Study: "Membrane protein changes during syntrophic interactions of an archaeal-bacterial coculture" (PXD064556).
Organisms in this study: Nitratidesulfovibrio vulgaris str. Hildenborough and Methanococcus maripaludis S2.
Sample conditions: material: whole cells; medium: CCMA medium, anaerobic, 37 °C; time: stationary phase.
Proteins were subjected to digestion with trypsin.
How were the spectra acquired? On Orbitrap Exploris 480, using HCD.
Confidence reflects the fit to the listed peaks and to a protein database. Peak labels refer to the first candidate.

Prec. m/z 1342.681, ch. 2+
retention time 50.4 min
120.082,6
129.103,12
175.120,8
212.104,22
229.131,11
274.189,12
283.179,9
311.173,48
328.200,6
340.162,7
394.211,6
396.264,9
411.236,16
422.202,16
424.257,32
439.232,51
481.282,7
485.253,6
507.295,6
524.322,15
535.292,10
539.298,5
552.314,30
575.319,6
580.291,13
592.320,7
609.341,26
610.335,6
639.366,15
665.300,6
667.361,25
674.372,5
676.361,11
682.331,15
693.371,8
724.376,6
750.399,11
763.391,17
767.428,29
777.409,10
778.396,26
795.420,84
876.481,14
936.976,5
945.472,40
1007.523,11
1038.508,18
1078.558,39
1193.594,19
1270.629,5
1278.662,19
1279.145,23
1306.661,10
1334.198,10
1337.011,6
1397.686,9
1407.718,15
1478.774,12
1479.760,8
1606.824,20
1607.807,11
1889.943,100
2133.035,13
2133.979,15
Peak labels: 175.120 y1, 274.189 y2, 575.319 y5, 676.361 y6, 763.391 y7, 876.481 y8, 1007.523 y9, 1078.558 y10, 1193.594 y11, 1306.661 y12, 1407.718 y13, 1478.774 y14, 1606.824 y16, 1889.943 y19, 945.472 y19^2, 1038.508 y20^2, 2133.035 y21, 1278.662 y25^2, 340.162 b4, 439.232 b5, 552.314 b6, 609.341 b7, 795.420 b8, 422.202 b5-17, 535.292 b6-17, 592.320 b7-17, 777.409 b8-18, 778.396 b8-17, 411.236 a5, 524.322 a6, 767.428 a8, 212.104 int. PN, 311.173 int. PNV, 424.257 int. PNVI, 481.282 int. PNVIG, 667.361 int. PNVIGW
ID: GAPNVIGWPGEGAATLDAMLSTTAEVR
Confidence: 0.99
Monoisotopic mass: 2683.3276 Da | Share of listed intensity explained: 77% | Taxon: Nitratidesulfovibrio vulgaris | Observed mass: 2683.347 Da | Stretches of unproven order: G1-A2, P3-N4, P9-E11, G12-A13, T23-E25